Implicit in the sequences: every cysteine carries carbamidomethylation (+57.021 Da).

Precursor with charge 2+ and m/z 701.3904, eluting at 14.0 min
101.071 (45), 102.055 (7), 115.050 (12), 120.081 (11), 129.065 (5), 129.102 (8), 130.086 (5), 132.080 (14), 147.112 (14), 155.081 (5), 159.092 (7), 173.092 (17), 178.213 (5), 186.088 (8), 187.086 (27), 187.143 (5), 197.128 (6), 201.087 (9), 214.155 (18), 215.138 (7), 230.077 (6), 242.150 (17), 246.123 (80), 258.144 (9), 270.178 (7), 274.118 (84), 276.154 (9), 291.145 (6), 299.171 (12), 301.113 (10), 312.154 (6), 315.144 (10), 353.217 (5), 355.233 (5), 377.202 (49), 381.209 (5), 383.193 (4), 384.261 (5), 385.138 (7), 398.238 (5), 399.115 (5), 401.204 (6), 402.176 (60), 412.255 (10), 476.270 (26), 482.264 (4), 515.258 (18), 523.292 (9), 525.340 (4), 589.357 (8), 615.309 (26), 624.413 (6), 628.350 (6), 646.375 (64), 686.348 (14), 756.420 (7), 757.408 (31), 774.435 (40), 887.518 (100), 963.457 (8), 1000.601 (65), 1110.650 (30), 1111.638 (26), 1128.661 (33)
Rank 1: SWQILQGLVTEK - 0.99
Modifications: none | Elemental formula: C64H104N16O19 | Calculated mass: 1400.7664 Da | Precursor error: -0.1 ppm | Share of listed intensity explained: 78% | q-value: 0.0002 | Precursor neutral mass: 1400.766 Da | Order not shown by the fragments: S1-W2
Assignments:
887.518,y8
274.118,b2
246.123,a2
1000.601,y9
646.375,y6
402.176,b3
377.202,y3
101.071,imm(Q)
774.435,y7
1128.661,y10
757.408,y7-17
1110.650,y10-18
1111.638,y10-17
476.270,y4
515.258,b4
214.155,internal-QI-28
242.150,internal-QI
147.112,y1
299.171,internal-LQG
315.144,internal-WQ
412.255,internal-ILQG
276.154,y2
258.144,y2-18
186.088,internal-QG
589.357,y5
129.102,y1-18
756.420,y7-18
159.092,imm(W)
270.178,internal-GLV
102.055,imm(E)
628.350,b5
398.238,internal-QGLV
130.086,y1-17
355.233,internal-QIL

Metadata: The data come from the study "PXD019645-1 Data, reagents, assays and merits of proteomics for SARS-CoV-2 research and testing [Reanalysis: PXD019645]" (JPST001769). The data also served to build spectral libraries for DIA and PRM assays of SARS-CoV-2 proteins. For digestion, trypsin was used. For these measurements the instrument was Orbitrap Fusion Lumos.